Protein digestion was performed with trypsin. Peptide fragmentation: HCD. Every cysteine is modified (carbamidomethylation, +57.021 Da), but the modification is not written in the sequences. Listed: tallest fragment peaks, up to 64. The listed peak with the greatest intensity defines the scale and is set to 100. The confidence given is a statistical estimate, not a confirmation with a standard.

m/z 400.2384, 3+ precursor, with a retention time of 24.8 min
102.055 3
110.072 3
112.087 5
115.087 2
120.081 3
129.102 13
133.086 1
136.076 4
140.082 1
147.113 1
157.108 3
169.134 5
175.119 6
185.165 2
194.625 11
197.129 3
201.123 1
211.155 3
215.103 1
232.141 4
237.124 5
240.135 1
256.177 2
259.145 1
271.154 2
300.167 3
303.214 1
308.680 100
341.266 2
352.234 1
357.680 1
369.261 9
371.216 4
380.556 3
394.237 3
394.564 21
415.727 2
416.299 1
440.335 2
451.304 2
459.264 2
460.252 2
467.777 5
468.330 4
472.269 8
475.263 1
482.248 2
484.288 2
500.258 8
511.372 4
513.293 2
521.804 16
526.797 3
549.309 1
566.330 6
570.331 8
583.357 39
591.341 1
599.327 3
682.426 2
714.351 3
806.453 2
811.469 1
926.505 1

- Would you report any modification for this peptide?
  Modifications to report: none.

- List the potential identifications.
  RVLVDVERGR
Assignment confidence: 0.99

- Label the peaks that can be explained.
  175.119 y1+ | 232.141 y2+ | 194.625 y3++ | 259.145 y4++ | 308.680 y5++ | 415.727 y7++ | 472.269 y8++ | 521.804 y9++ | 256.177 b2+ | 369.261 b3+ | 468.330 b4+ | 583.357 b5+ | 682.426 b6+ | 811.469 b7+ | 484.288 b8++ | 157.108 y1-H2O+ | 371.216 y3-NH3+ | 500.258 y4-NH3+ | 599.327 y5-NH3+ | 300.167 y5-NH3++ | 714.351 y6-NH3+ | 357.680 y6-NH3++ | 926.505 y8-NH3+ | 513.293 y9-NH3++ | 120.081 b2-NH3++ | 352.234 b3-NH3+ | 451.304 b4-NH3+ | 566.330 b5-NH3+ | 341.266 a3+ | 440.335 a4+ | 394.237 prec-H2O+++ | 394.564 prec-NH3+++ | 215.103 int(VD) | 102.055 imm. E | 112.087 imm. R-NH3